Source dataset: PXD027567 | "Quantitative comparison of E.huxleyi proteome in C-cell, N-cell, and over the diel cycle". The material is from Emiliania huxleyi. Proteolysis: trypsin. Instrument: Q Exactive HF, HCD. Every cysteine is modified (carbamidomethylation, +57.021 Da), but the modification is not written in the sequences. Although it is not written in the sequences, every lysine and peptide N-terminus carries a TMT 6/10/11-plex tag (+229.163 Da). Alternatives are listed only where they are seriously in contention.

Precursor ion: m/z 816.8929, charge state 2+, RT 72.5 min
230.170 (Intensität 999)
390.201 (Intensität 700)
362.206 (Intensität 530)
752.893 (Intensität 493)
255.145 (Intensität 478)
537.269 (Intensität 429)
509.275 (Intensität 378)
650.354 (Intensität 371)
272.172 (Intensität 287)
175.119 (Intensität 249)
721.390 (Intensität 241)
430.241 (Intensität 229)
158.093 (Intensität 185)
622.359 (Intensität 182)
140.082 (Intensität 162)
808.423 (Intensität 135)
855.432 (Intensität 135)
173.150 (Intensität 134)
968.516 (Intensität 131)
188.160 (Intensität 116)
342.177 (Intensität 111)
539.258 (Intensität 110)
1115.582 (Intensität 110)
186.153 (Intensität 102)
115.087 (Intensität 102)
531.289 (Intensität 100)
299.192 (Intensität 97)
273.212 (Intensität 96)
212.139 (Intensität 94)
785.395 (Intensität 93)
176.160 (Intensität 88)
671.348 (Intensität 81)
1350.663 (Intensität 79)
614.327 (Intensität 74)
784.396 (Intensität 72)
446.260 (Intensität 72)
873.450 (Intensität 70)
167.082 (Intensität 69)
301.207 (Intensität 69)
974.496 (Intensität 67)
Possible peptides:
* CFLASM[Oxidation]M[Oxidation]TASPR	99%
Formula: C65[13C]4H114N17[15N]O21S3 | Calculated monoisotopic mass: 1631.7673 Da | Precursor mass error: +2.4 ppm | Protein match: Tr-type G domain-containing protein (EMIHUDRAFT_420527, R1DK71) | Residues: 730-741 | Observed mass: 1631.771 Da
Interpreted peaks:
158.093: y1-NH3
175.119: y1
230.170: tag ion
255.145: y2-NH3
272.172: y2
342.177: y3-NH3
362.206: a1
390.201: b1
430.241: y4
509.275: a2
531.289: y5
537.269: b2
614.327: y6-CH4SO
622.359: a3
650.354: b3
721.390: b4
808.423: b5